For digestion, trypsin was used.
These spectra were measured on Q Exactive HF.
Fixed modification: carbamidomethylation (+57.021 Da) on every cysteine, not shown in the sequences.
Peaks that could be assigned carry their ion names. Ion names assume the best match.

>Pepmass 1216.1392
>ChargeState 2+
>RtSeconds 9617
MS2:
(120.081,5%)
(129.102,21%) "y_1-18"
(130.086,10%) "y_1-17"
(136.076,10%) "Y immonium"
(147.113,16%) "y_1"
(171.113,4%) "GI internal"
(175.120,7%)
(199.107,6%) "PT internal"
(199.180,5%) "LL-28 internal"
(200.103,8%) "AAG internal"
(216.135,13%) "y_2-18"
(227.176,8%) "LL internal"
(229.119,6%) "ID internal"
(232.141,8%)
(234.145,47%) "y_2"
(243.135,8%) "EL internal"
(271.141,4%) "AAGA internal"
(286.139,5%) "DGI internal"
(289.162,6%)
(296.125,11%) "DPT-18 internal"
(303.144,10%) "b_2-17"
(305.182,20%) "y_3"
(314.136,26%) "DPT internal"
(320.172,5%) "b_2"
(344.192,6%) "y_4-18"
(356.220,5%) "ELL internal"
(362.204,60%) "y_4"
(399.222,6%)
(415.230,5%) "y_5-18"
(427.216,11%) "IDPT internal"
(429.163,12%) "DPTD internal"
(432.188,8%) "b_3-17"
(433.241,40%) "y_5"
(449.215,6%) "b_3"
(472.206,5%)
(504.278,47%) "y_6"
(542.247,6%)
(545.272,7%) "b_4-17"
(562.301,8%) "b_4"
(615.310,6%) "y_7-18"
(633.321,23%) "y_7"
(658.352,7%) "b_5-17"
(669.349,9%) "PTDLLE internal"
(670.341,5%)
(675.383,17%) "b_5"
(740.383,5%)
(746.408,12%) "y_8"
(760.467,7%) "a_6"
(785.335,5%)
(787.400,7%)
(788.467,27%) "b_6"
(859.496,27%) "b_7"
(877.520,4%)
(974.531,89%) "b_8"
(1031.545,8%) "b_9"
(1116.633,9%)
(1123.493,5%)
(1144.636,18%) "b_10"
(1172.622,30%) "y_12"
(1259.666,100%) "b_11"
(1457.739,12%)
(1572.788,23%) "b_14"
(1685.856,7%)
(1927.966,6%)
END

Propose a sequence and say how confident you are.
YRELLIADGIDPTDLLEAAGASK
How sure: 95%
Alternatives: none

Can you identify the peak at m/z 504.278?
m/z 504.278: y_6, the last 6 residues (AAGASK), charge 1+.

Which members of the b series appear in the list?
b2, b3, b4, b5, b6, b7, b8, b9, b10, b11 and b14.

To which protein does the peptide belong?
DNA-binding protein (hns, B4EXS1, Proteus mirabilis), residues 61 to 83.

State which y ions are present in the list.
y1, y2, y3, y4, y5, y6, y7, y8 and y12.